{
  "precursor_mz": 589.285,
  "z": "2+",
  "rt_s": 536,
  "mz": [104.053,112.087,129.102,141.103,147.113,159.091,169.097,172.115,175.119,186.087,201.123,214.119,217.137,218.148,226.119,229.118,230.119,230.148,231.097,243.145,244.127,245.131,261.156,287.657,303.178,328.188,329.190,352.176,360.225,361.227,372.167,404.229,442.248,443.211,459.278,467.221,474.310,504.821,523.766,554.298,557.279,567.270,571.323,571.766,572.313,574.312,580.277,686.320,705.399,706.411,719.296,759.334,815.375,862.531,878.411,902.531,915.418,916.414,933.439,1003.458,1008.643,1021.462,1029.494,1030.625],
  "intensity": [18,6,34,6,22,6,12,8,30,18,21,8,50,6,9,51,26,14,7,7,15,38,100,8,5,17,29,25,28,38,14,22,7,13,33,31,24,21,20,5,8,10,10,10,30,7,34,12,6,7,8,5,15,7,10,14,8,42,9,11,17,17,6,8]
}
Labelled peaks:
- y1+ +R, 175.119
- y3+ +QR, 459.278
- y4+ +D, 574.312
- y4++, 287.657
- y5++ +E, 352.176
- y7+ +TE, 933.439
- y7++, 467.221
- y8++ +L, 523.766
- b2+ +ML, 245.131
- b6+, 719.296
- b8+ +QR, 1003.458
- y3-NH3+, 442.248
- y4-NH3+, 557.279
- y5-NH3+, 686.320
- y6-NH3+, 815.375
- y7-H2O+, 915.418
- y7-NH3+, 916.414
- y8-NH3+, 1029.494
- a2+, 217.137
- precursor-H2O++, 580.277
- M immonium, 104.053
- R-NH3 immonium, 112.087
Best hit: MLTEEDQRR
Confidence in the match: high, 99%
Next best: n/a
Mods: none; Molecular formula: C46H80N16O18S; Calculated monoisotopic mass: 1176.5557 Da; Backbone bonds with an ion: 6 of 8; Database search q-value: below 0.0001; Taxon: Akkermansia muciniphila; Order taken from the database: T3-E4, Q7-R8

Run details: The sample material stems from Akkermansia muciniphila ATCC BAA-835. The sample: strain: MucT (ATCC BAA-835); material: cells; medium: basal medium; treatment: vehicle control; time: 21 h. Enzyme: trypsin. Measured on Orbitrap Exploris 480 (HCD).